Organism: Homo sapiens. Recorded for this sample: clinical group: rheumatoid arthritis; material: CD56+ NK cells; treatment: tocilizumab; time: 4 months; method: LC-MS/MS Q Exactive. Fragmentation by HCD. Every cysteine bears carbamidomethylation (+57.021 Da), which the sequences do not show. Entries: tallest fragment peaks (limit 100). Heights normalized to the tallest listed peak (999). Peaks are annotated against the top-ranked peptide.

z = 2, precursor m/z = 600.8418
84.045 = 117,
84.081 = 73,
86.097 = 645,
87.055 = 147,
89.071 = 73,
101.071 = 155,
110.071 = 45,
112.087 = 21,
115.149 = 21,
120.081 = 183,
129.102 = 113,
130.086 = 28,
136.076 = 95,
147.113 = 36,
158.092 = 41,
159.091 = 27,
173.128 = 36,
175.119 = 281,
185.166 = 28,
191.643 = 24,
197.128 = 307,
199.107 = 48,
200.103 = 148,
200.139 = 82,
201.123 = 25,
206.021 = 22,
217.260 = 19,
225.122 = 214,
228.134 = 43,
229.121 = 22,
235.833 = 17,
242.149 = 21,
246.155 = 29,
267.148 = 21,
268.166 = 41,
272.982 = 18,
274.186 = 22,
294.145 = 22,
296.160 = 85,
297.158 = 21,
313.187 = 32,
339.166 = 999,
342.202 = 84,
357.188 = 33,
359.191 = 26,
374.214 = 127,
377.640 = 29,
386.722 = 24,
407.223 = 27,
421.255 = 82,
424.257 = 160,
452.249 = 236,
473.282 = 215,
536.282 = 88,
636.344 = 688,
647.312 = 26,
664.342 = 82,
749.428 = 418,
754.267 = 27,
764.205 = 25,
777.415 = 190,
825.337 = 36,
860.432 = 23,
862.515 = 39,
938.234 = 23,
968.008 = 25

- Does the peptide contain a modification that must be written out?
  Yes, specifically cyclisation to pyroglutamate on the N-terminus.

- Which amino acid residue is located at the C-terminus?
  R = arginine.

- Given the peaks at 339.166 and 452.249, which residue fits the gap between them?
  For a gap of 113.083, the match is leucine or isoleucine (L/I), with residue mass 113.084.

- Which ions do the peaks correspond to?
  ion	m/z
y1	175.119
y2	246.155
y3	374.214
y4	473.282
y5	636.344
y6	749.428
y7	862.515
b2	225.122
b3	339.166
b4	452.249
y1-17	158.092
y3-17	357.188
a1	84.045
a2	197.128
a4	424.257
internal-QA	200.103
internal-LN-28	200.139
internal-LN	228.134
imm(L/I)	86.097
imm(N)	87.055
imm(Q)	101.071
imm(R-17)	112.087
imm(Y)	136.076

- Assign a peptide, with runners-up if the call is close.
  1) [Gln->pyro-Glu]-QLNLLYVQAR | secure

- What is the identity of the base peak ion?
  mz=339.166; ion=b3; description=the first 3 residues (QLN), charge 1+

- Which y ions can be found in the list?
  y1, y2, y3, y4, y5, y6 and y7.

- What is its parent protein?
  Talin-1 (TLN1, Q9Y490), residues 211 to 220 (shared; other genes: 1).